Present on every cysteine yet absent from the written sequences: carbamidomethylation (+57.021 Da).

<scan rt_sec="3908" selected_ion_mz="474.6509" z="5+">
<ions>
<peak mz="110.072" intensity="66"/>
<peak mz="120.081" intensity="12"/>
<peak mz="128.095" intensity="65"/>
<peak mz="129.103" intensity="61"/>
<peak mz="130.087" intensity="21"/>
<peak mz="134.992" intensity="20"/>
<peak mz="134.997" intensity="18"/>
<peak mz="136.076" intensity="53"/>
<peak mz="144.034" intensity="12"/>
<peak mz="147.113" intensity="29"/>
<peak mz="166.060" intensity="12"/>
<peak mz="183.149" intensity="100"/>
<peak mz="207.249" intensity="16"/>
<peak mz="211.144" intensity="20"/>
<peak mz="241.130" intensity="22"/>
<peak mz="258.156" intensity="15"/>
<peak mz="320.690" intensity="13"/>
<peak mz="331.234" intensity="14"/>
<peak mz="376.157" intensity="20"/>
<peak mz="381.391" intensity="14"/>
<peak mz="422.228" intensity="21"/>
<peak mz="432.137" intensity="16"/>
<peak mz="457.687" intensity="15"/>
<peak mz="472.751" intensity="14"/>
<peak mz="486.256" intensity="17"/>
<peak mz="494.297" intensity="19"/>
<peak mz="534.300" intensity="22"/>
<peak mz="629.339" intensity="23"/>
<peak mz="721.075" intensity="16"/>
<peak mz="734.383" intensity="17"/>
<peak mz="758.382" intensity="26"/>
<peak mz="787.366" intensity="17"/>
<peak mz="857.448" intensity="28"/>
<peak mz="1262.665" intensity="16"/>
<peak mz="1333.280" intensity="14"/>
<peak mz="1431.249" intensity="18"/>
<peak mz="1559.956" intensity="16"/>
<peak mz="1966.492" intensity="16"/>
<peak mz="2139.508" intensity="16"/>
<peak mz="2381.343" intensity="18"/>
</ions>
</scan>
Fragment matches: 110.072: immonium H; 129.103: y1-H2O; 130.087: y1-NH3; 136.076: immonium Y; 147.113: y1; 241.130: b2-NH3; 258.156: b2; 534.300: y8++; 629.339: y4; 734.383: b6; 758.382: y5; 857.448: y6
Plausible peptides: {"TRLEAYHTQTTPLVEYYRK": 0.90}
PTMs: none | Formula: C107H165N29O32 | Calculated monoisotopic mass: 2368.2175 Da | Mass error: +0.2 ppm | Intensity explained: 39% | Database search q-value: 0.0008 | Protein match: Adenylate kinase 2, mitochondrial (Ak2, Q9WTP6) | Species: Mus musculus

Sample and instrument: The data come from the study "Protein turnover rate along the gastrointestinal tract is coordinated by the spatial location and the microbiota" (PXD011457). Biological source: Mus musculus. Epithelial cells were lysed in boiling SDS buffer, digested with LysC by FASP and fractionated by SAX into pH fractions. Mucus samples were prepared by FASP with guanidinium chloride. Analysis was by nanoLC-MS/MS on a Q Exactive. Sample details: fraction: SAX fraction pH 11. Fragmentation method: HCD.